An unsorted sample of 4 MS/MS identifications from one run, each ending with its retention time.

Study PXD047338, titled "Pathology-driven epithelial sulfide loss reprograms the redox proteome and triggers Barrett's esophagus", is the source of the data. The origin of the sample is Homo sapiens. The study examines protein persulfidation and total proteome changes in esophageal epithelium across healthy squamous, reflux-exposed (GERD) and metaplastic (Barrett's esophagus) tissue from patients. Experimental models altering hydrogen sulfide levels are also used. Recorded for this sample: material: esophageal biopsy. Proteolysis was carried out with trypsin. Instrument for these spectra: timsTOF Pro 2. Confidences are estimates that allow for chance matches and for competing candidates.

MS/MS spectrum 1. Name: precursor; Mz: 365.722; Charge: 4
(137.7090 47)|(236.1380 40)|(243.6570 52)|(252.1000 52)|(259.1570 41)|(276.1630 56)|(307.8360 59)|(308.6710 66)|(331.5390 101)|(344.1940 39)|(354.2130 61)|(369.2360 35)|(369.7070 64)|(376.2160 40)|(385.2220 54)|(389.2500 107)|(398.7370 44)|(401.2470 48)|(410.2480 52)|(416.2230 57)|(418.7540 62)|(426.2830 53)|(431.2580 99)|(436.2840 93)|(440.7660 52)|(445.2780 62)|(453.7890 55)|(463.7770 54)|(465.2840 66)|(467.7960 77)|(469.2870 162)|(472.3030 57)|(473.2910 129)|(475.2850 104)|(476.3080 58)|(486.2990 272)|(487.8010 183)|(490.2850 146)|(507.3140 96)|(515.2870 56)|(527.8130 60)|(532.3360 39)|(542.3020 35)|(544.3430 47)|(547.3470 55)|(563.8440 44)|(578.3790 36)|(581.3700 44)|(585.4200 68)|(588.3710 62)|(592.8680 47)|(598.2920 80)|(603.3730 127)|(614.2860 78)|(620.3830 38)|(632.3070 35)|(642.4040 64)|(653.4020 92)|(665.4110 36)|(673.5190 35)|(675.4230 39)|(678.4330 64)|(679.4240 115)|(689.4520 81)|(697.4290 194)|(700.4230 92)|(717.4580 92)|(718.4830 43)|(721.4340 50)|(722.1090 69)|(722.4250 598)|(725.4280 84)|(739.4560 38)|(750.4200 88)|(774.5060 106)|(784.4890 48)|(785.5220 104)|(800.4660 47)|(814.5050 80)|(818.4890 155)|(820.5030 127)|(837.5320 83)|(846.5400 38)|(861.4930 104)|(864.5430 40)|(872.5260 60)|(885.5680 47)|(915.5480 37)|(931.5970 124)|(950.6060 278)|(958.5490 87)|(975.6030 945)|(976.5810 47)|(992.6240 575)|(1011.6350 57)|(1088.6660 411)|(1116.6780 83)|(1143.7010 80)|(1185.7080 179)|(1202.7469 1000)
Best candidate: EKPLPRPRPLTR [probable]
Marked peaks:
- y(2), 276.1630
- y(3), 389.2500
- y(4), 486.2990
- y(4)++, 243.6570
- y(5), 642.4040
- y(6), 739.4560
- y(8), 992.6240
- y(8)+++, 331.5390
- y(9)+++, 369.2360
- y(10), 1202.7469
- b(6), 721.4340
- b(7), 818.4890
- b(8)++, 487.8010
- b(10)++, 592.8680
- y(6)-NH3, 722.4250
- y(9)-NH3, 1088.6660
- y(9)-H2O++, 544.3430
- y(10)-NH3, 1185.7080
- b(7)-H2O, 800.4660
- b(9)-NH3++, 527.8130
- int PRPR, 507.3140
Eluted at 23.5 min

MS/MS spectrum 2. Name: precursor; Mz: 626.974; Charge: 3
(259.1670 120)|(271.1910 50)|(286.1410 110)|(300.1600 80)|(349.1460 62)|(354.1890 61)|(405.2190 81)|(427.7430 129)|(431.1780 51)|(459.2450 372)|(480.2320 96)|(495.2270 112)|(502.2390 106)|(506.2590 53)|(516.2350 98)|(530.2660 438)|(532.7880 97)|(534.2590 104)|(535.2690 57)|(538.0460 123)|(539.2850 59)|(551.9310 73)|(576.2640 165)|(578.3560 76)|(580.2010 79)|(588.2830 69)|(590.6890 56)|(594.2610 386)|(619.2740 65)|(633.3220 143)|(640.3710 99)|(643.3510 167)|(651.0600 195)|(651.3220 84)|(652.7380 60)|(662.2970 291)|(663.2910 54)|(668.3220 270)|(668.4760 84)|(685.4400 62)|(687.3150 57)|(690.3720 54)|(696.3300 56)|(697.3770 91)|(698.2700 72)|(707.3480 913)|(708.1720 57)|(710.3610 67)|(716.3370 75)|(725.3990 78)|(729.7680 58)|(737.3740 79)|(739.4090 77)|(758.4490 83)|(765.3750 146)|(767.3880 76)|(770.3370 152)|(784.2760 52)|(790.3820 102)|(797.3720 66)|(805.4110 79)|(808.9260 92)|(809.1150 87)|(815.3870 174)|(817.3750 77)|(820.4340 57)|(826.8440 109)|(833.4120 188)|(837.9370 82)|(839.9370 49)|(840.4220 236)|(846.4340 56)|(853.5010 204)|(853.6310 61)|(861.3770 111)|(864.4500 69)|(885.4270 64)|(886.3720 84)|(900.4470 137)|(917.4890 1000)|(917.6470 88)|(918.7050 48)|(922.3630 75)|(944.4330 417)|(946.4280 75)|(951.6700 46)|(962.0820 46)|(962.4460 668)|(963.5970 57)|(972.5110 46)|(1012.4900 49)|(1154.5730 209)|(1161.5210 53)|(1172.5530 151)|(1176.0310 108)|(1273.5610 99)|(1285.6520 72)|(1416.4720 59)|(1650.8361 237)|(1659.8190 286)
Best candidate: EAVEKEFEPLLNWM(+15.99)K [confident]
Marked peaks:
- y(3), 480.2320
- y(4), 594.2610
- y(5), 707.3480
- y(6), 820.4340
- y(7), 917.4890
- y(7)++, 459.2450
- y(12)++, 790.3820
- y(13)++, 839.9370
- b(3), 300.1600
- b(7), 833.4120
- b(8), 962.4460
- b(11), 1285.6520
- y(4)-CH4SO, 530.2660
- y(5)-CH4SO, 643.3510
- y(7)-NH3, 900.4470
- b(5)-H2O, 539.2850
- b(6)-H2O, 668.3220
- b(7)-H2O, 815.3870
- b(8)-H2O, 944.4330
- b(10)-H2O, 1154.5730
- a(7), 805.4110
Eluted at 96.1 min

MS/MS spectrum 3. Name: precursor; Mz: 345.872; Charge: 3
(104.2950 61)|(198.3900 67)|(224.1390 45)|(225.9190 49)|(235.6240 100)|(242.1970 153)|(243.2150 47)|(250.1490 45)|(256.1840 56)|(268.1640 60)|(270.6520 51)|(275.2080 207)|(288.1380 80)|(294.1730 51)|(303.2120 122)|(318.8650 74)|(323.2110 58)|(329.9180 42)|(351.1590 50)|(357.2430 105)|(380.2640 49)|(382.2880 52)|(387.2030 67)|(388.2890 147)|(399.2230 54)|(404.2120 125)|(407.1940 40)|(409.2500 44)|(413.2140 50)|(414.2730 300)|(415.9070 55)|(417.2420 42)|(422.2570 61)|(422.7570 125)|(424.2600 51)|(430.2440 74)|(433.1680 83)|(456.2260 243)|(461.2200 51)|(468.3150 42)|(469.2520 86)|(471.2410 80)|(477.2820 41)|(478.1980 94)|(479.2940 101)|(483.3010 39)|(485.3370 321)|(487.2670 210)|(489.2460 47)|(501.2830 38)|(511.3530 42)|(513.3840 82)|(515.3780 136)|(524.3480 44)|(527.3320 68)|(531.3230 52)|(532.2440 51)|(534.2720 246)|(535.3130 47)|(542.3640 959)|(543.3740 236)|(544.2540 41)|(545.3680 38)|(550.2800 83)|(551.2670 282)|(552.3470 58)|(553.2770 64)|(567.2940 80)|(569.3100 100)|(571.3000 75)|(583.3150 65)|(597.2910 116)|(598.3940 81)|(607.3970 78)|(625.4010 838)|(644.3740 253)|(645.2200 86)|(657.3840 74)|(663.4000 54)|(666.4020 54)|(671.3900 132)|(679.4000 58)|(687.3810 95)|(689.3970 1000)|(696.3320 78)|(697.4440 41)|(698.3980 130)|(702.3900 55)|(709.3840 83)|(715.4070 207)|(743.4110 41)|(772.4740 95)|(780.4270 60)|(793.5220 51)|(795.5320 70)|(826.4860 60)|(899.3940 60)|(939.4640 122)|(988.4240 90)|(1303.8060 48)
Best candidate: KAFM(+15.99)GPLKK [confident]
Marked peaks:
- y(2), 275.2080
- y(3), 388.2890
- y(4), 485.3370
- y(5), 542.3640
- y(6), 689.3970
- b(5), 551.2670
- y(4)-NH3, 468.3150
- y(6)-CH4SO, 625.4010
- b(4)-CH4SO, 430.2440
- b(5)-CH4SO, 487.2670
- int GPL, 268.1640
Eluted at 13.5 min

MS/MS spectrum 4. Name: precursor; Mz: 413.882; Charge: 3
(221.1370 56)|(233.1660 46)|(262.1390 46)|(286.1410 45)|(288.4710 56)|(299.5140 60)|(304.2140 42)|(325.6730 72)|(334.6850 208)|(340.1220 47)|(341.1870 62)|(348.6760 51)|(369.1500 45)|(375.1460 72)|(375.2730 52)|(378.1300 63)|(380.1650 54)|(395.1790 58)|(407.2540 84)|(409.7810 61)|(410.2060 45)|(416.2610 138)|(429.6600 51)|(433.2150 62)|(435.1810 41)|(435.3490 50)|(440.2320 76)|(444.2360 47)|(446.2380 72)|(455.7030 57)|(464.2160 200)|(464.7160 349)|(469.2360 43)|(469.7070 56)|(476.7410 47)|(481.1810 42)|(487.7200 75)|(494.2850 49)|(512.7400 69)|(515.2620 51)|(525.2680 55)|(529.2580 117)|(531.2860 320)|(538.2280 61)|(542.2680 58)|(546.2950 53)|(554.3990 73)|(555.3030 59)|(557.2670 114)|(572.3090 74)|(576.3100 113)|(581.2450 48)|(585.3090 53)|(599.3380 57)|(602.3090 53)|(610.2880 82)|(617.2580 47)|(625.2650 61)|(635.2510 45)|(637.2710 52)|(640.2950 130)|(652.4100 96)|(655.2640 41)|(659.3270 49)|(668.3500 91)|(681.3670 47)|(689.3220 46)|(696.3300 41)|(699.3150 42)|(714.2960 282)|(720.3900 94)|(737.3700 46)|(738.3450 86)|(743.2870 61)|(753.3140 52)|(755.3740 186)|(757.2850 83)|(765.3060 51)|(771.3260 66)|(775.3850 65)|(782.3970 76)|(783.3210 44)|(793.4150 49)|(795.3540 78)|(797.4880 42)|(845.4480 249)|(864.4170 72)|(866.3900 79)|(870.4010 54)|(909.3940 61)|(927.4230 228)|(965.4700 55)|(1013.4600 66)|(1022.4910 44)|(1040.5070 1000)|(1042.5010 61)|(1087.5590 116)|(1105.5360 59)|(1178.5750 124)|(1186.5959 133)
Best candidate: AKLGDSHDLQR [confident]
Marked peaks:
- y(3), 416.2610
- y(4), 531.2860
- y(5), 668.3500
- y(6), 755.3740
- y(7), 870.4010
- y(8), 927.4230
- y(8)++, 464.2160
- y(9), 1040.5070
- b(6), 572.3090
- b(9)++, 469.2360
- y(5)-H2O++, 325.6730
- y(6)-H2O, 737.3700
- y(6)-NH3, 738.3450
- y(8)-NH3++, 455.7030
- y(9)-H2O, 1022.4910
- int LGD, 286.1410
- int DSH, 340.1220
Eluted at 13.3 min